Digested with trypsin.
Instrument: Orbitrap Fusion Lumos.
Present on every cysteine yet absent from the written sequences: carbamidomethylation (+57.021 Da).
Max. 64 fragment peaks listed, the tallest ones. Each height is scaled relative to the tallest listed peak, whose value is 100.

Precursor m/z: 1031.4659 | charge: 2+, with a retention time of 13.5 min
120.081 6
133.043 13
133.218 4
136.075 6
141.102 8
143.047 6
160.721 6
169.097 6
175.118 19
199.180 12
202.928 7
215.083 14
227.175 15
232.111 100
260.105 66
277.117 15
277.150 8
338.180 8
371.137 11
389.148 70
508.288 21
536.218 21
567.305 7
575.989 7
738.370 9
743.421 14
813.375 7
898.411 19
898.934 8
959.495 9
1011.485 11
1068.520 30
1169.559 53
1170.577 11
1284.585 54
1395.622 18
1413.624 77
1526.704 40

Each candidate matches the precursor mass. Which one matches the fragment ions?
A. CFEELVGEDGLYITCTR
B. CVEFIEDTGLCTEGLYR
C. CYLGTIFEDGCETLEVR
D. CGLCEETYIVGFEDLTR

B: CVEFIEDTGLCTEGLYR. How many b and y ions does each candidate match? 2 for A, 14 for B, 2 for C and 1 for D.

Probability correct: 99%
Ions assigned:
a_2	232.111
y_12	1413.624
b_3	389.148
b_2	260.105
y_11	1284.585
y_10	1169.559
y_13	1526.704
y_9	1068.520
b_4	536.218
y_4	508.288
y_7	898.411
y_1	175.118
y_12-H2O	1395.622
EF internal	277.117
a_1	133.043
b_3-H2O	371.137
y_8	1011.485
y_6	738.370
y_2	338.180
imm. F	120.081
imm. Y	136.075